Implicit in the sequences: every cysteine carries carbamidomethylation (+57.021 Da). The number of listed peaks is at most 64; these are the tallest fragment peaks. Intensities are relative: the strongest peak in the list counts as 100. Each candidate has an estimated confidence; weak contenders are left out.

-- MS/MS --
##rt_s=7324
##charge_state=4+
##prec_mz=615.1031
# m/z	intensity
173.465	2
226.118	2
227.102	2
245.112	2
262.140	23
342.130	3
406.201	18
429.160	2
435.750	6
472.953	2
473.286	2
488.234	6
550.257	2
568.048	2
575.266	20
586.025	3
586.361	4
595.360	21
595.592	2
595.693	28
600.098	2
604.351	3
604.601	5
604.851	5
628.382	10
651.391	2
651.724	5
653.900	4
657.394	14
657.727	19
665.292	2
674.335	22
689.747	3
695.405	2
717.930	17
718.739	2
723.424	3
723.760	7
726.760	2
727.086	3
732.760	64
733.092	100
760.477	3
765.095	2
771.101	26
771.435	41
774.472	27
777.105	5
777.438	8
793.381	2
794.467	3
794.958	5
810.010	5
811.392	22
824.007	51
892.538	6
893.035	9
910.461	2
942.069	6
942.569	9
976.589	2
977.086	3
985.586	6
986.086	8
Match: [Carbamyl]-GTGVVTRRPLILQLVHVSPEDK 0.40; alternatively another sequence or form 0.60
Precursor neutral mass: 2456.383 Da
Peaks accounted for: 227.102: int PE, 245.112: y2-NH3, 262.140: y2, 342.130: int PED, 406.201: y7 2+, 429.160: int SPED, 435.750: b8 2+, 488.234: y4, 575.266: y5, 595.360: b16 3+, 595.693: b16 3+ 13C, 628.382: b17 3+, 653.900: b12 2+, 657.394: b18 3+, 657.727: b18 3+ 13C, 674.335: y6, 689.747: b19 3+, 717.930: b13 2+, 732.760: b20 3+, 733.092: b20 3+ 13C, 771.101: b21 3+, 771.435: b21 3+ 13C, 774.472: b14 2+, 793.381: y7-H2O, 811.392: y7, 824.007: b15 2+, 892.538: b16 2+, 893.035: b16 2+ 13C, 910.461: y8, 942.069: b17 2+, 942.569: b17 2+ 13C, 976.589: b18-H2O 2+, 977.086: b18-H2O 2+ 13C, 985.586: b18 2+, 986.086: b18 2+ 13C

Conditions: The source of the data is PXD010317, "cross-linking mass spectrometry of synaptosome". In terms of species, the sample is from Mus musculus. Cross-linking mass spectrometry with the MS-cleavable cross-linker DSSO was used to map protein-protein interactions and complex architecture in synaptosome and microsome fractions from mouse hippocampus and cerebellum. Each preparation was fractionated by strong cation exchange and the later, higher-charged fractions were analysed by LC-MS. Sample conditions: run type: fraction series; strain: C57BL/6; material: hippocampus; extract: synaptosome fraction; treatment: DSSO cross-linking; fraction: SCX fraction 17. The sample was digested using trypsin. For these measurements the instrument was LTQ Orbitrap Elite and fragmentation was done by CID.